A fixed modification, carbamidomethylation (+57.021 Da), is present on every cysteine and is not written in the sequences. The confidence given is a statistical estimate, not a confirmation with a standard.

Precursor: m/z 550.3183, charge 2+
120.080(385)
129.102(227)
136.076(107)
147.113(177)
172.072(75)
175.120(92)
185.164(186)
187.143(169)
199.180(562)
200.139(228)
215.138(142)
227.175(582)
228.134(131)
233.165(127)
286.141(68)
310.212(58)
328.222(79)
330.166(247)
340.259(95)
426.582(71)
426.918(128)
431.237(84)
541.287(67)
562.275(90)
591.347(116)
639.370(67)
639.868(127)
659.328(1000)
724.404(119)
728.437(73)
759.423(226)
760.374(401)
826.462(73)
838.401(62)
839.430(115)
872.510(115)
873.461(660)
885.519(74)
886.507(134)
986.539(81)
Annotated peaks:
m/z 175.120: y1 +R
m/z 431.237: y5
m/z 562.275: y6 +M
m/z 659.328: y7 +P
m/z 330.166: y7²⁺
m/z 760.374: y8 +T
m/z 873.461: y9 +L
m/z 986.539: y10 +L
m/z 227.175: b2 +IL
m/z 340.259: b3 +L
m/z 199.180: a2
m/z 187.143: internal LT-CO
m/z 215.138: internal LT
m/z 310.212: internal LLT-H2O
m/z 328.222: internal LLT
Match: ILLTPMAAGGR (confidence 99%)
Elemental formula: C48H86N14O13S; Precursor mass error: +0.1 ppm; Explained intensity: 57%; Bond coverage: 7 of 10

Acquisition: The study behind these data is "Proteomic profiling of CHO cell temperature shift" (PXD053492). organism=Cricetulus griseus. Recorded for this sample: strain: CHO-K1 (monoclonal antibody producing); material: cells; medium: SFM-II; treatment: 37 °C (no shift). The proteins underwent trypsin digestion. Peptides were fragmented with HCD and the spectra were recorded on Orbitrap Eclipse.